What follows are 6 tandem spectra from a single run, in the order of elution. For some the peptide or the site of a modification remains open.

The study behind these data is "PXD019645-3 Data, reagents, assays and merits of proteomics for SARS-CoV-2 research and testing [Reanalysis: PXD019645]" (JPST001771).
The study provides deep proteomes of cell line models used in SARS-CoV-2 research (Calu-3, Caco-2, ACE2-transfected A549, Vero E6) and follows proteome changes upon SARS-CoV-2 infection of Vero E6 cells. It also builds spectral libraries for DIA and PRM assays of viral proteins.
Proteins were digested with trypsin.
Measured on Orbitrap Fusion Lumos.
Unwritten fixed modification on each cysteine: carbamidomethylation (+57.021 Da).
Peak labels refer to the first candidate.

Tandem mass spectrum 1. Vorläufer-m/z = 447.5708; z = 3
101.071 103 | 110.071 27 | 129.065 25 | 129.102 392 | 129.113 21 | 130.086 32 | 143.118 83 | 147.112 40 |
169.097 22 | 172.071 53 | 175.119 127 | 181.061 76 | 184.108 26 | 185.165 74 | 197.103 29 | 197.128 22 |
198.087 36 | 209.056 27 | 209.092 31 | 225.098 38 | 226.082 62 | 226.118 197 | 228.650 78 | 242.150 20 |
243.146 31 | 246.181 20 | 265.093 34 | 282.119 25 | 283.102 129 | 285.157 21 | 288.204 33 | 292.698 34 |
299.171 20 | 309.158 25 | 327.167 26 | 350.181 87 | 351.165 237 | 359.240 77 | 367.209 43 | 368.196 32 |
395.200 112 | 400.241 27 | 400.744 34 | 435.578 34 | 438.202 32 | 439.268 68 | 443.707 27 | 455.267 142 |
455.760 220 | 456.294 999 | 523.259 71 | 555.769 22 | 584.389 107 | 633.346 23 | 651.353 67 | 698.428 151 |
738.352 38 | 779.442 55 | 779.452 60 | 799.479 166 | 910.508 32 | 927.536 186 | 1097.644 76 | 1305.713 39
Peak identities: nothing assigned
What it could be: not identified
Precursor neutral mass: 1339.691 Da
Several fragments fit a peptide of similar m/z: QNGIQTNKPALR, charge 3, m/z 447.25; its peaks: y1 175.119, y2 288.204, y3 359.240, y4 456.294, y5 584.389, y6 698.428, y7 799.479, y8 927.536, y10 1097.644

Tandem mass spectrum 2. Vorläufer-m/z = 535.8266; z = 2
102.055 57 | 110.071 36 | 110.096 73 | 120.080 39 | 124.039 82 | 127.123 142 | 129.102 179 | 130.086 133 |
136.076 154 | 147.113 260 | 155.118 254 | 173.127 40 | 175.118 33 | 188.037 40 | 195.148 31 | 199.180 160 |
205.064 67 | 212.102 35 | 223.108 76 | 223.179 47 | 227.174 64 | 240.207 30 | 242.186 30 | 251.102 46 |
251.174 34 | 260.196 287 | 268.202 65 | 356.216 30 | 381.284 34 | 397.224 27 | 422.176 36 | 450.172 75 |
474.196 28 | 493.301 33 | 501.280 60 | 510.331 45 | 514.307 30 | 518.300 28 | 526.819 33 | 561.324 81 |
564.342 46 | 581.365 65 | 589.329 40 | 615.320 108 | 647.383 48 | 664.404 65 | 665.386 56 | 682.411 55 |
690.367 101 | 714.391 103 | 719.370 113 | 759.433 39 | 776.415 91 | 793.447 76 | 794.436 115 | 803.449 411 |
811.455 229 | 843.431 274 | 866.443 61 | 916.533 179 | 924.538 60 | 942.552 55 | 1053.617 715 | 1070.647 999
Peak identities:
* 147.113 = y1 +K
* 260.196 = y2 +L
* 942.552 = y7
* 811.455 = b6
* 924.538 = b7 +L
* 129.102 = y1-H2O
* 130.086 = y1-NH3
* 242.186 = y2-H2O
* 793.447 = b6-H2O
* 794.436 = b6-NH3
* 397.224 = b6-H2O 2+
* 526.819 = precursor-H2O 2+
* 1070.647 = precursor
* 102.055 = imm(E)
* 110.071 = imm(H)
* 120.080 = imm(F)
What it could be: {"KFRELHLK": "80%"}
Precursor neutral mass: 1069.639 Da

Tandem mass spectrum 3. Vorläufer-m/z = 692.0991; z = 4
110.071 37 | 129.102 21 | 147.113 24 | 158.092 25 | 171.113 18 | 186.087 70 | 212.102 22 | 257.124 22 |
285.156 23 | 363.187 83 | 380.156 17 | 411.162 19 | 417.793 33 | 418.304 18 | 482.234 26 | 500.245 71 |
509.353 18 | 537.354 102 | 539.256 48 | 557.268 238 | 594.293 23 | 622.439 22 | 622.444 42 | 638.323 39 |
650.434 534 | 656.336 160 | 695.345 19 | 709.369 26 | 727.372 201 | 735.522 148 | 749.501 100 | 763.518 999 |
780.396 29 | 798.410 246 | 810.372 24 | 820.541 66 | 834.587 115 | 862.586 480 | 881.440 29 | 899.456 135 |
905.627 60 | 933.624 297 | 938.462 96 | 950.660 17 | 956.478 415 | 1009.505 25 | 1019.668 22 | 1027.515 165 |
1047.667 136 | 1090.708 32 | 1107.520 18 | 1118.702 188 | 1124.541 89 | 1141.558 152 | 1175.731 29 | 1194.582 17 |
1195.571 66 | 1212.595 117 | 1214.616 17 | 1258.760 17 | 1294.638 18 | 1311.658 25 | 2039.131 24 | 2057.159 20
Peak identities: nothing assigned
What it could be: no confident match
Precursor neutral mass: 2764.367 Da

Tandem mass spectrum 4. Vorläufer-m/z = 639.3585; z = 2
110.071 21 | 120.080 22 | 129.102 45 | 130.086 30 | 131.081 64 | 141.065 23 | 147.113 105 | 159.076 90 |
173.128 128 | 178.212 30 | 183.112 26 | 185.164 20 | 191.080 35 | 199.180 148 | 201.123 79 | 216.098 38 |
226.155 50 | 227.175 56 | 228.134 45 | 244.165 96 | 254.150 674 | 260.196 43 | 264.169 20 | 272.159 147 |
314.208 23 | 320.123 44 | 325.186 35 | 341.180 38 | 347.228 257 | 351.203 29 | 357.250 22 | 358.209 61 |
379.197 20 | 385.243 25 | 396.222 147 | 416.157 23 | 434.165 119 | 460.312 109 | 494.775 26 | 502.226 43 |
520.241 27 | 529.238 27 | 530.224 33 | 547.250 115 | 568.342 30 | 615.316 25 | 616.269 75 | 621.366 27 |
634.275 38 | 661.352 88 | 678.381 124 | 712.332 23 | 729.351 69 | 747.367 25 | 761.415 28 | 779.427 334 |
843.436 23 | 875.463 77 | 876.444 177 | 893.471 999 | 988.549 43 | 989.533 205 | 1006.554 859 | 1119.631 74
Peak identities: nothing assigned
What it could be: no confident match
Precursor neutral mass: 1276.702 Da

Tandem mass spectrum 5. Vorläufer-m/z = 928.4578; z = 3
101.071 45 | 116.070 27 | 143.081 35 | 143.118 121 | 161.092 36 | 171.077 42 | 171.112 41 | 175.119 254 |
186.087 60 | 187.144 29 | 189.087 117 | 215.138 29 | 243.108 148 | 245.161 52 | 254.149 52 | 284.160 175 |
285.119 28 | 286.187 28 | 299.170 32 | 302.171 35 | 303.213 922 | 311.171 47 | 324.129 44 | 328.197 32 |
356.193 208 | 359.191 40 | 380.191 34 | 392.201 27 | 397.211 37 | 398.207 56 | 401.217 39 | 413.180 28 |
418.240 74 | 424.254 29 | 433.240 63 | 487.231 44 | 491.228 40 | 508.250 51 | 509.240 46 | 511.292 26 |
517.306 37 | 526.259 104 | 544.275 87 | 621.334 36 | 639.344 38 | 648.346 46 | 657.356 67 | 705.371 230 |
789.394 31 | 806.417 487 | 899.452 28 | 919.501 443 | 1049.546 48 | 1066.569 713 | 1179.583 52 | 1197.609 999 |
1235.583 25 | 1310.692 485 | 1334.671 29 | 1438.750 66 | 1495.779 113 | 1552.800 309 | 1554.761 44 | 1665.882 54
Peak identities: nothing assigned
What it could be: unassigned
Precursor neutral mass: 2782.352 Da
Several fragments fit a peptide of similar m/z: STIGGQIMFLTGMVDKR, charge 2, m/z 927.49; its peaks: y1 175.119, b2 189.087, b3 302.171, y2 303.213, b4 359.191, y3 418.240, y4 517.306, b6 544.275, y5 648.346, b7 657.356, y6 705.371, y7 806.417, y8 919.501, y9 1066.569, y10 1197.609, y11 1310.692, y12 1438.750, y13 1495.779, y14 1552.800, y15 1665.882

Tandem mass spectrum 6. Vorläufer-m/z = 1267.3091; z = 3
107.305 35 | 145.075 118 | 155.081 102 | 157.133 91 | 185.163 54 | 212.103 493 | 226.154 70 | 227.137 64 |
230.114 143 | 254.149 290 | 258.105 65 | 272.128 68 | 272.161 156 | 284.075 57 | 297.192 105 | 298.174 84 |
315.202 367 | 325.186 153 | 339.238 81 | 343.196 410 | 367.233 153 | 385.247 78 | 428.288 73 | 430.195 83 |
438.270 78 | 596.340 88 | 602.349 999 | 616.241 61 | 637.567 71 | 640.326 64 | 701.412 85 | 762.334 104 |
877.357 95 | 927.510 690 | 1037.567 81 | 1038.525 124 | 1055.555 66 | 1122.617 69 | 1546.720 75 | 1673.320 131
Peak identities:
* 602.349 = y6
* 701.412 = y7 +V
* 927.510 = y9 +PE
* 1055.555 = y10 +Q
* 230.114 = b3 +ASA
* 343.196 = b4 +I
* 1037.567 = y10-H2O
* 212.103 = b3-H2O
* 325.186 = b4-H2O
* 438.270 = b5-H2O
* 315.202 = a4
* 155.081 = int PG
* 254.149 = int PGV
* 258.105 = int QE
* 272.161 = int SAI
* 367.233 = int LPGV
* 430.195 = int SNEV
What it could be: {"ASAILPGVLGSETLSNEVFQESEEEKQPEVPSSLAK": "60%"}
Precursor neutral mass: 3798.905 Da